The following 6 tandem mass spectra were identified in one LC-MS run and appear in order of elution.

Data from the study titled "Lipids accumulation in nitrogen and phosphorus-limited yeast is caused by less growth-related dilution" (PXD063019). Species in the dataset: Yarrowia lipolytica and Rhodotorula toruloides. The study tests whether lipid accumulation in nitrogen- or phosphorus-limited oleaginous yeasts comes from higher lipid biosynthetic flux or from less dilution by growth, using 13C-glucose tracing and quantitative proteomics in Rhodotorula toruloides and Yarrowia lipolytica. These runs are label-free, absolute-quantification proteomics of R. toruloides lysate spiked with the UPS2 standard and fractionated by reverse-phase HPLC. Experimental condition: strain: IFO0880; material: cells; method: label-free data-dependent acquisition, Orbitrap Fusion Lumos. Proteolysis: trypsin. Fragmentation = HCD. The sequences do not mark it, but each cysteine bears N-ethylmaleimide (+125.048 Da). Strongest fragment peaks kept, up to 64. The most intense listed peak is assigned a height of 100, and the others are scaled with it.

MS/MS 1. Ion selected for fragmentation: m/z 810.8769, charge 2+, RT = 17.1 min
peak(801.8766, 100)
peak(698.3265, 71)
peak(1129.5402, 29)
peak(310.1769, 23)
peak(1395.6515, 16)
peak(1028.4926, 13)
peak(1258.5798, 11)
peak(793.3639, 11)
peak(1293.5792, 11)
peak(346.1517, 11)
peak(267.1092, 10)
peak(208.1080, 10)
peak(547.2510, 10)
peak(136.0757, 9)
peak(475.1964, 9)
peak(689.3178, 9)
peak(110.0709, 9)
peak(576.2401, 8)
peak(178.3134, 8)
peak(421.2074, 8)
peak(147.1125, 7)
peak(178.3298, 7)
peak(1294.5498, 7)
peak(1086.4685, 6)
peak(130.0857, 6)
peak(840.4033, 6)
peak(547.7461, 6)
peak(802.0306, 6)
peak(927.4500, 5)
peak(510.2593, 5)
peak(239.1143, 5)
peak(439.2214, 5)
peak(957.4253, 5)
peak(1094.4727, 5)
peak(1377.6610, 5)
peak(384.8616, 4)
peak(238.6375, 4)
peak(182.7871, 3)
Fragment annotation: y1 +K (147.1125) | y2 +Y (310.1769) | y3 +E (439.2214) | y4 +A (510.2593) | y8 (840.4033) | y9 +S (927.4500) | y10 +T (1028.4926) | y11 +T (1129.5402) | y12 +E (1258.5798) | y13 +H (1395.6515) | y13^2 (698.3265) | y1-NH3 (130.0857) | y3-H2O (421.2074) | y13-H2O^2 (689.3178) | b2-H2O (208.1080) | b3-NH3 (346.1517) | b4-NH3 (475.1964) | b5-NH3 (576.2401) | b11-NH3 (1094.4727) | b11-H2O^2 (547.2510) | b11-NH3^2 (547.7461) | b13-H2O (1293.5792) | b13-NH3 (1294.5498) | prec-H2O^2 (801.8766) | internal HE-CO (239.1143) | internal HE (267.1092) | immonium H (110.0709) | immonium Y (136.0757)
Top candidate: QPHETTSSTAAAEYK - 99%
Calculated mass: 1619.7427 Da
Mass error: -2.1 ppm
Backbone bonds with an ion: 10 of 14

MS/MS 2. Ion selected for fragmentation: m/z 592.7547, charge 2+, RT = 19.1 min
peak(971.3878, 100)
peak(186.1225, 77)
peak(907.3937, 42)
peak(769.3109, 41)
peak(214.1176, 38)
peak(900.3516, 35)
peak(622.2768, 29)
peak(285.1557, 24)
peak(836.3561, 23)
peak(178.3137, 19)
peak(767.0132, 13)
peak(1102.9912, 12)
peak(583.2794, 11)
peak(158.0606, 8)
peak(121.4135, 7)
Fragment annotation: y6 (622.2768) | y7 +M(+15.99) (769.3109) | y8 +M (900.3516) | y9 +A (971.3878) | b2 +NV (214.1176) | b3 +A (285.1557) | y8-CH4SO (836.3561) | y9-CH4SO (907.3937) | a2 (186.1225)
Top candidate: NVAMM(+15.99)ADSSSR - 90%
Calculated mass: 1183.4962 Da
Mass error: -1.1 ppm
Backbone bonds with an ion: 4 of 10

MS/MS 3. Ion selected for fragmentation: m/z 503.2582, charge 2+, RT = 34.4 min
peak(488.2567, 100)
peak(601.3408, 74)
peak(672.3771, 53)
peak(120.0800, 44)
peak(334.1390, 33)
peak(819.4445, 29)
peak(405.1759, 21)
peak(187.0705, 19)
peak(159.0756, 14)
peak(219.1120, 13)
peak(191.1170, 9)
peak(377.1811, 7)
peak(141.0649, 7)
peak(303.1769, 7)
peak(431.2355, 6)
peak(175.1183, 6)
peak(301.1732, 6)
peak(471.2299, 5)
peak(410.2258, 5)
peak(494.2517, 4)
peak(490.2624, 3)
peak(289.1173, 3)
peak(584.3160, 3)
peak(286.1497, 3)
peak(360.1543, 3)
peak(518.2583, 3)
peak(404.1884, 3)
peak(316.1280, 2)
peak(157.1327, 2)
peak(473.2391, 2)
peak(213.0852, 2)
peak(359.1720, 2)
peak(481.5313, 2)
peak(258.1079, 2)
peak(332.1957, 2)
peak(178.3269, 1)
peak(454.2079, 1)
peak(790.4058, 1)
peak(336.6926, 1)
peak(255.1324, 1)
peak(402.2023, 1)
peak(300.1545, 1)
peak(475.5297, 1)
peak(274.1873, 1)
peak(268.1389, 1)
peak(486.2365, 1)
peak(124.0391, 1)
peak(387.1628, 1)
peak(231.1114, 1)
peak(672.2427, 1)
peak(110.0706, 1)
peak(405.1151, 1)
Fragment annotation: y1 +R (175.1183) | y2 +Q (303.1769) | y3 +Q (431.2355) | y4 +G (488.2567) | y5 +I (601.3408) | y5^2 (301.1732) | y6 +A (672.3771) | y6^2 (336.6926) | y7 +F (819.4445) | y7^2 (410.2258) | b2 +GE (187.0705) | b3 +F (334.1390) | b4 +A (405.1759) | b5 +I (518.2583) | y2-NH3 (286.1497) | y4-NH3 (471.2299) | y5-NH3 (584.3160) | b3-H2O (316.1280) | b4-H2O (387.1628) | a2 (159.0756) | a4 (377.1811) | a5 (490.2624) | prec-H2O^2 (494.2517) | internal FA-CO (191.1170) | internal FA (219.1120) | internal FAI (332.1957) | immonium F (120.0800)
Top candidate: GEFAIGQQR - 99%
Calculated mass: 1004.5039 Da
Mass error: -2.1 ppm
Backbone bonds with an ion: 7 of 8

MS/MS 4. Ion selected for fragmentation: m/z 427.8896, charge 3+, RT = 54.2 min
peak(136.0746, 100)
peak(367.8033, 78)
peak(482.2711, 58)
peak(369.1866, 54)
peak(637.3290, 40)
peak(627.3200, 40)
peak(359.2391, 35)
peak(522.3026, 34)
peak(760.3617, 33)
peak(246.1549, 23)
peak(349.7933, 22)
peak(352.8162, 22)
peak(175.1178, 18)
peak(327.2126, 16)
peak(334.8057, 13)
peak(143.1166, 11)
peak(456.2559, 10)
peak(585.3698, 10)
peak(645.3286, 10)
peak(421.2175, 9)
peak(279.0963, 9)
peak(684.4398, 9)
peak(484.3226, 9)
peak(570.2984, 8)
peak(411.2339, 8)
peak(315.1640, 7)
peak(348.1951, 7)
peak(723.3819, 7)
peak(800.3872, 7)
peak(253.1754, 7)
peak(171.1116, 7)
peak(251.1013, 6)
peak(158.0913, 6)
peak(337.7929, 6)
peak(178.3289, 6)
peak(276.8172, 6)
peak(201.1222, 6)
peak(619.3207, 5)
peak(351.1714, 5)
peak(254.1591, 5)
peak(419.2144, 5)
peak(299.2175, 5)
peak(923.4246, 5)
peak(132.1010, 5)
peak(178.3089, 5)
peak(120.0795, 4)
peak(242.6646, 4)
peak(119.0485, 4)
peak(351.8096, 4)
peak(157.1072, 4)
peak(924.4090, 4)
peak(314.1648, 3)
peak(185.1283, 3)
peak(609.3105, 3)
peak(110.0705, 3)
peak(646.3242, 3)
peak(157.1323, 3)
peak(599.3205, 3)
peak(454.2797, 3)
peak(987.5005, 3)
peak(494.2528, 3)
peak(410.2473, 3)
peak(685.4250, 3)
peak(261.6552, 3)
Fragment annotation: y1 +R (175.1178) | y2 +A (246.1549) | y3 +L (359.2391) | y4 +Y (522.3026) | y4^2 (261.6552) | y5 +D (637.3290) | y6 +Y (800.3872) | b2 +RP (254.1591) | b3 +D (369.1866) | b4 +I (482.2711) | b5 +Y (645.3286) | b6 +D (760.3617) | b7 +Y (923.4246) | y1-H2O (157.1072) | y1-NH3 (158.0913) | y5-H2O (619.3207) | b3-H2O (351.1714) | b5-H2O (627.3200) | b5-H2O^2 (314.1648) | internal LA-CO (157.1323) | internal LA (185.1283) | internal YD-CO (251.1013) | internal YD (279.0963) | immonium Y (136.0746)
Top candidate: RPDIYDYLAR - 99%
Calculated mass: 1280.6513 Da
Mass error: -3.4 ppm
Backbone bonds with an ion: 8 of 9

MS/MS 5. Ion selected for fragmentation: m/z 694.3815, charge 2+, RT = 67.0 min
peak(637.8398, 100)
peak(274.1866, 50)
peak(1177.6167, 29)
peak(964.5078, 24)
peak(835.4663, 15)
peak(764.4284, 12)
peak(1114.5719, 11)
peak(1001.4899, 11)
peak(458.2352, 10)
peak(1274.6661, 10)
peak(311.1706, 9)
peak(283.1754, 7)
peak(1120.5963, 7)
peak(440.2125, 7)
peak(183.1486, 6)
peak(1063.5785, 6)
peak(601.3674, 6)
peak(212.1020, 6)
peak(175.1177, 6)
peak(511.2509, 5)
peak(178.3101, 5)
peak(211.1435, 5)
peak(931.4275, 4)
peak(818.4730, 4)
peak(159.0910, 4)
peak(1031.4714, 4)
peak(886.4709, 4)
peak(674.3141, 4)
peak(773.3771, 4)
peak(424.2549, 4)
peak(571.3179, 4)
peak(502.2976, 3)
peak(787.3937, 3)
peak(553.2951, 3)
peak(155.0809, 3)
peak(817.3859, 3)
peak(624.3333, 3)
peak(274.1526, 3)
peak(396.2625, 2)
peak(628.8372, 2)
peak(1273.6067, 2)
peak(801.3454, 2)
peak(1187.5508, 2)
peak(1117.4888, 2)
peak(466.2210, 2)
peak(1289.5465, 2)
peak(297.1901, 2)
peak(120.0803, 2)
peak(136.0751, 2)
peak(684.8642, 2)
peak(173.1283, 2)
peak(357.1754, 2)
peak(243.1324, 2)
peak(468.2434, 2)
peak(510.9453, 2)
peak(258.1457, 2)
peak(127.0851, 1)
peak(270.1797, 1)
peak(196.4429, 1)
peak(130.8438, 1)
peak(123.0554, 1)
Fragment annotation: y1 +R (175.1177) | y2 +V (274.1866) | y4 +ID (502.2976) | y5 +V (601.3674) | y6 +Y (764.4284) | y7 +A (835.4663) | y8 +E (964.5078) | y9 +V (1063.5785) | y10 +G (1120.5963) | y11 +G (1177.6167) | y12 +P (1274.6661) | y12^2 (637.8398) | b2 +IP (211.1435) | b5 +GGV (424.2549) | b6 +E (553.2951) | b7 +A (624.3333) | b8 +Y (787.3937) | b9 +V (886.4709) | b11 +ID (1114.5719) | y12-H2O^2 (628.8372) | a2 (183.1486) | a5 (396.2625) | internal PG-CO (127.0851) | internal PG (155.0809) | internal PGG (212.1020) | internal PGGV (311.1706) | internal GVEA (357.1754) | internal PGGVE (440.2125) | internal PGGVEA (511.2509) | immonium Y (136.0751)
Top candidate: IPGGVEAYVIDVR - 99%
Calculated mass: 1386.7507 Da
Mass error: -1.6 ppm
Backbone bonds with an ion: 11 of 12

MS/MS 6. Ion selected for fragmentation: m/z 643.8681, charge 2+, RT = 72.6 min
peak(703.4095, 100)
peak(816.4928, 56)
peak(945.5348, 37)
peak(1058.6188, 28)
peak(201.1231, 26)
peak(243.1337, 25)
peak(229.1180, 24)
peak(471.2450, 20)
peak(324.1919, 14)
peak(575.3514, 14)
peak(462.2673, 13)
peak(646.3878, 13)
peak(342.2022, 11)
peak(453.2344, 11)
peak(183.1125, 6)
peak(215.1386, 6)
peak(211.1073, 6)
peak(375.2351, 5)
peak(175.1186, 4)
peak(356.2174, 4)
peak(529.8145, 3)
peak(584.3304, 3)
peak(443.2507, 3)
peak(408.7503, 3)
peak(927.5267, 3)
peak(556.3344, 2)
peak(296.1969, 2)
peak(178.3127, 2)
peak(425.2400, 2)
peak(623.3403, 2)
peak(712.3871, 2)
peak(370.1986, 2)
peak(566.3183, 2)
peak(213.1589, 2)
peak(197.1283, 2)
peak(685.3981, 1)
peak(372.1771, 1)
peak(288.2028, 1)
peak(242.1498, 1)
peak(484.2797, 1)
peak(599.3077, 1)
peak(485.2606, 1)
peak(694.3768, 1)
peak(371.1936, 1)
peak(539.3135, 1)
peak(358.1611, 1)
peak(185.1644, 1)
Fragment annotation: y1 +R (175.1186) | y2 +I (288.2028) | y3 +S (375.2351) | y4 +S (462.2673) | y5 +L (575.3514) | y6 +A (646.3878) | y7 +G (703.4095) | y8 +I (816.4928) | y8^2 (408.7503) | y9 +E (945.5348) | y10 +L (1058.6188) | y10^2 (529.8145) | b2 +EV (229.1180) | b3 +L (342.2022) | b4 +E (471.2450) | b5 +I (584.3304) | b7 +GA (712.3871) | y7-H2O (685.3981) | y9-H2O (927.5267) | b2-H2O (211.1073) | b3-H2O (324.1919) | b4-H2O (453.2344) | b5-H2O (566.3183) | b6-H2O (623.3403) | b7-H2O (694.3768) | a2 (201.1231) | a4 (443.2507) | a5 (556.3344) | internal VL-CO (185.1644) | internal VL (213.1589) | internal LE-CO (215.1386) | internal IGA (242.1498) | internal LE (243.1337) | internal LEI (356.2174) | internal EIGA (371.1936)
Top candidate: EVLEIGALSSIR - 99%
Calculated mass: 1285.7242 Da
Mass error: -2.0 ppm
Backbone bonds with an ion: 10 of 11